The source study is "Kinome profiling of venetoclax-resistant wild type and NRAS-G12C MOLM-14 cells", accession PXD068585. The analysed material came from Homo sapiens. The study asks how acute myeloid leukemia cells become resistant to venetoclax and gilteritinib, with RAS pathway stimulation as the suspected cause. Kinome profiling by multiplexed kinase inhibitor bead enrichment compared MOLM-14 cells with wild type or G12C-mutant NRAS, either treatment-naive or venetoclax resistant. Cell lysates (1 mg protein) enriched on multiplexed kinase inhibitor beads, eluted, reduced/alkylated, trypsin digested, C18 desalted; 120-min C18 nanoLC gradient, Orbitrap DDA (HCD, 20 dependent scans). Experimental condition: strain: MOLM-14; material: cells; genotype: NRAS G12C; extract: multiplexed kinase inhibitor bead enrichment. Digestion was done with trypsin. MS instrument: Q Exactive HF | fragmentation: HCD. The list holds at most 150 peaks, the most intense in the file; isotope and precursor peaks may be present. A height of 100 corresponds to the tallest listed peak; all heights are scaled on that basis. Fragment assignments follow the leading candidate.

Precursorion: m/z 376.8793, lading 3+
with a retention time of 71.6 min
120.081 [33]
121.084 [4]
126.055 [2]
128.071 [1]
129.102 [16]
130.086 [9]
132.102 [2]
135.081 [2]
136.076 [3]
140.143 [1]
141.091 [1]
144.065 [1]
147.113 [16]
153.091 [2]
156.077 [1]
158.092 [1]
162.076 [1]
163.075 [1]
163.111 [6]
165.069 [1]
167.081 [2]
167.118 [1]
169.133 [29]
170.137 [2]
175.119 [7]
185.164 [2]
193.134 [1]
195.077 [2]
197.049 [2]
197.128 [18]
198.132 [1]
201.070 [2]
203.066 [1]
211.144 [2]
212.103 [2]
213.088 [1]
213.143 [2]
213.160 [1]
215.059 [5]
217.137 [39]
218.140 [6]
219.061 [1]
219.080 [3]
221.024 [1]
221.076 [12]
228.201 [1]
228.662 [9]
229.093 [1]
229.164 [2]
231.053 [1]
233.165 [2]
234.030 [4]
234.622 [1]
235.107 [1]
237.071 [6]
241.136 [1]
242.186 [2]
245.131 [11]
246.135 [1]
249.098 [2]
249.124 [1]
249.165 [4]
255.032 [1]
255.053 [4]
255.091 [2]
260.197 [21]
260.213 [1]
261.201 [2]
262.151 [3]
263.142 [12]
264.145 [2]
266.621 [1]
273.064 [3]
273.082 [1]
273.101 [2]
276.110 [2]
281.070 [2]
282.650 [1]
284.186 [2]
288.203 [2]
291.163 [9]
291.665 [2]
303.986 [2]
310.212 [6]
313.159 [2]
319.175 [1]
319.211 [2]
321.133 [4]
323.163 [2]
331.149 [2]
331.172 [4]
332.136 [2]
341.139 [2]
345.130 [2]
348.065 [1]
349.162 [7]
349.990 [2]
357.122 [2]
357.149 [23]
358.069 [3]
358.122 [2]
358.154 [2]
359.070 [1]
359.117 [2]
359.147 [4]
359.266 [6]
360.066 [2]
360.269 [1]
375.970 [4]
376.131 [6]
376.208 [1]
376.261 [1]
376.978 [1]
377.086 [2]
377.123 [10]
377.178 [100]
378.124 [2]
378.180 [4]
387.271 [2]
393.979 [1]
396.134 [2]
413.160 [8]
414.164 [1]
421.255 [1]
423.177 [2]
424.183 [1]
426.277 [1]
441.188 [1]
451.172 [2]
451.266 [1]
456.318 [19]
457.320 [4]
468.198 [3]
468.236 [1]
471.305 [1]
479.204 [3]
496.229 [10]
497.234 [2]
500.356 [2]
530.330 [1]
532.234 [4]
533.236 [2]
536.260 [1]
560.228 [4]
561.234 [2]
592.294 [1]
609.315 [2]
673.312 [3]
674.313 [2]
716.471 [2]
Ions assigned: 147.11 = y1, 260.20 = y2, 359.27 = y3, 456.32 = y4, 228.66 = y4²⁺, 716.47 = y6, 413.16 = b3, 560.23 = b4, 673.31 = b5, 129.10 = y1-H2O, 130.09 = y1-NH3, 242.19 = y2-H2O, 212.10 = b2-CH4SO, 349.16 = b3-CH4SO, 396.13 = b3-NH3, 496.23 = b4-CH4SO, 609.32 = b5-CH4SO, 532.23 = a4, 310.21 = internal-LPV, 120.08 = immonium F, 121.08 = immonium F iso1, 229.16 = y4²⁺ iso1, 261.20 = y2 iso1, 360.27 = y3 iso1, 414.16 = b3 iso1, 457.32 = y4 iso1, 497.23 = b4-CH4SO iso1, 533.24 = a4 iso1, 561.23 = b4 iso1, 674.31 = b5 iso1
Best match: M[Oxidation]QHFLPVLK
Match probability: 95%
Elemental formula: C53H85N13O12S
Precursor error: -0.1 ppm
Share of listed intensity explained: 29%
Bonds covered: 6 of 8
Protein match: Importin-7 (IPO7, O95373)
Residues: 174-182
Species: Homo sapiens
Measured neutral mass: 1127.616 Da
Residues whose order the peaks leave open: M1-H3